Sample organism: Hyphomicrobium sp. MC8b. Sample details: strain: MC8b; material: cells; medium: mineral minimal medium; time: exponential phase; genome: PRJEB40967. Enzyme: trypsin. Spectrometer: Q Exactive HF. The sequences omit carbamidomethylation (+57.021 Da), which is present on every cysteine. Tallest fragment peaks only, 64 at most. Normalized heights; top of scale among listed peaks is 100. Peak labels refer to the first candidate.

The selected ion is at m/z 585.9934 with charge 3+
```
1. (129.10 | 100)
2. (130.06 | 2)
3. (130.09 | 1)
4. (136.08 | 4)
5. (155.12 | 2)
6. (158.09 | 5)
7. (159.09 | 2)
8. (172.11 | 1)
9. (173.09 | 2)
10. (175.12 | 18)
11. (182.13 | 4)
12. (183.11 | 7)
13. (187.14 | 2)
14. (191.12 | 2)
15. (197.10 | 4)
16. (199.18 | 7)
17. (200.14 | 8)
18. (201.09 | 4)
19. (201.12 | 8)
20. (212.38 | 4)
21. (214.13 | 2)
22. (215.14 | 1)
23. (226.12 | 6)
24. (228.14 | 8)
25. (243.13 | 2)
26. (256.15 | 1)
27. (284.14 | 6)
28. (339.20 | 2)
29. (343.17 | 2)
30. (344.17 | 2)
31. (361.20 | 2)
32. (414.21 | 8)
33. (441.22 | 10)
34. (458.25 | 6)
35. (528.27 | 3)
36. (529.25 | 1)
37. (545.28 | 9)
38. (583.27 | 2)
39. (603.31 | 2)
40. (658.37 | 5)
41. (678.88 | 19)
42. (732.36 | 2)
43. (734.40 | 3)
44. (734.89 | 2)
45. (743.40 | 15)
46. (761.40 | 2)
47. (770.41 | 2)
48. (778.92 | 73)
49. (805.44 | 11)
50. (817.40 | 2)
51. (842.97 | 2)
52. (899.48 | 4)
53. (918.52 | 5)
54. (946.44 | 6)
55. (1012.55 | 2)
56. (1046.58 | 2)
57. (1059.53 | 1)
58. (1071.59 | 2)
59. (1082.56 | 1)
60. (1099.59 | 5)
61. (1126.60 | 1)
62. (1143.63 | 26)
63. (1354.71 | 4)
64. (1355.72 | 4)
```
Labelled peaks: 175.12: y1; 361.20: y2; 458.25: y3; 545.28: y4; 658.37: y5; 805.44: y6; 918.52: y7; 1046.58: y8; 1143.63: y9; 678.88: y11 2+; 743.40: y12 2+; 778.92: y13 2+; 842.97: y14 2+; 200.14: b2; 158.09: y1-NH3; 344.17: y2-NH3; 441.22: y3-NH3; 1126.60: y9-NH3; 734.40: y12-H2O 2+; 734.89: y12-NH3 2+; 770.41: y13-NH3 2+; 182.13: b2-H2O; 183.11: b2-NH3; 173.09: internal AE-CO; 201.09: internal AE; 201.12: internal LS; 214.13: internal GR; 226.12: internal PQ; 256.15: internal PW-CO; 284.14: internal PW; 339.20: internal PQI; 343.17: internal EGR; 414.21: internal AEGR; 159.09: W immonium
Plausible peptides:
1. AKAEGRPQIFLSPWR	near certain, 99%
Modifications: none; Chemical formula: C81H126N24O20; Monoisotopic mass: 1754.9580 Da; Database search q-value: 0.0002; Protein: Glutamate--tRNA ligase (gltX, A0A1I7NFV5); Precursor neutral mass: 1754.958 Da; Residues the ladder does not order: G5-R6